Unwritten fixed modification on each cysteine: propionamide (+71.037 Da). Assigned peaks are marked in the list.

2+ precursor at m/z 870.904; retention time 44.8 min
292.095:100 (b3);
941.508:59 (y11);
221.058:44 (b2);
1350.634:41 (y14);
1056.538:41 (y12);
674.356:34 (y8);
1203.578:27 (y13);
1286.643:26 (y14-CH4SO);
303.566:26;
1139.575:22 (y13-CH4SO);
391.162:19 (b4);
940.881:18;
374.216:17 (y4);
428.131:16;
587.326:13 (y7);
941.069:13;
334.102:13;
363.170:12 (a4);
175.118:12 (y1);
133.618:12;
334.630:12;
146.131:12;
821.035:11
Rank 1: M(diox)GAVFM(ox)DAPVSGGVGAAR, highly likely, 90%
PTMs: dioxidation on M1 and oxidation on M6
Chemical formula: C72H117N21O25S2
Monoisotopic mass: 1739.7971 Da
Bonds covered: 10 of 17
From protein: 3-hydroxyisobutyrate dehydrogenase, mitochondrial (HIBADH, Q2HJD7)
Residues: 150-167
Precursor neutral mass: 1739.793 Da

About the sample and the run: This sample is of Bos taurus origin. Recorded for this sample: strain: German Holstein; material: kidney cortex and medulla; medium: total mixed ration, 15% crude protein. The proteins were cleaved with trypsin. Mass spectrometer used: Q Exactive HF.